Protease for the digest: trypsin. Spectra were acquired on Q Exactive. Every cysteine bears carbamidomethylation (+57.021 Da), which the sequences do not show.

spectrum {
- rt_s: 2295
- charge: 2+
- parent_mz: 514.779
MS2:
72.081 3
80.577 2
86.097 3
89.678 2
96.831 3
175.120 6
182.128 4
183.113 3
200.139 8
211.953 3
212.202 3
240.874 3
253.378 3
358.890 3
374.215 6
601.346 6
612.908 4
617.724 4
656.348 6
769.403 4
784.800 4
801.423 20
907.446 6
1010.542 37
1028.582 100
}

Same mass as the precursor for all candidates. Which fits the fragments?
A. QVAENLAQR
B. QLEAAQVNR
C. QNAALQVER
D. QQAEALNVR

Best fit: A
The b and y ions that match come to 4 for A, 1 for B, 1 for C and 1 for D.

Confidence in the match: 0.98
Annotation:
72.08,imm. V
86.10,imm. L/I
175.12,y1
200.14,a2
374.22,y3
601.35,y5
801.42,y7